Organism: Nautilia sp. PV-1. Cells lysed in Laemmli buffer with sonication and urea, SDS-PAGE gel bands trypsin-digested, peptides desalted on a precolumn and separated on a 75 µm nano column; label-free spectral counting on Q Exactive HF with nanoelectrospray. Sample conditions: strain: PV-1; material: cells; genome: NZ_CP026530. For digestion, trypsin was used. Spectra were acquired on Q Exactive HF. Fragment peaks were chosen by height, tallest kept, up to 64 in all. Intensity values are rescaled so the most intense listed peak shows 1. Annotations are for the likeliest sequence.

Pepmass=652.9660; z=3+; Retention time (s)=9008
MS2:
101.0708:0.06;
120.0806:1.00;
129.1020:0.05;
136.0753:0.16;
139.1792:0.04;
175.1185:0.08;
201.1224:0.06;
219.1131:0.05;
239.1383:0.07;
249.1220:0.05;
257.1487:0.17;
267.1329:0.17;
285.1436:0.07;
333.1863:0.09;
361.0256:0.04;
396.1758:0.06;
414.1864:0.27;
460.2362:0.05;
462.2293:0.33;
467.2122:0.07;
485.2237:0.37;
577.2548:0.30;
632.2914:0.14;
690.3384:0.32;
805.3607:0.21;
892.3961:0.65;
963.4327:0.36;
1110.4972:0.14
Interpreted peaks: 175.1185 [y1+ +R], 333.1863 [y3+ +AS], 462.2293 [y4+ +E], 577.2548 [y5+ +D], 690.3384 [y6+ +L], 805.3607 [y7+ +D], 892.3961 [y8+ +S], 963.4327 [y9+ +A], 1110.4972 [y10+ +F], 285.1436 [b2+ +[Acetyl]-EL], 414.1864 [b3+ +E], 485.2237 [b4+ +A], 632.2914 [b5+ +F], 267.1329 [b2-H2O+], 396.1758 [b3-H2O+], 467.2122 [b4-H2O+], 257.1487 [a2+], 219.1131 [AF internal], 101.0708 [immonium Q], 120.0806 [immonium F]
Peptide candidates:
* [Acetyl]-ELEAFSQFASDLDEASR (moderate, 80%)
Observed mass: 1955.876 Da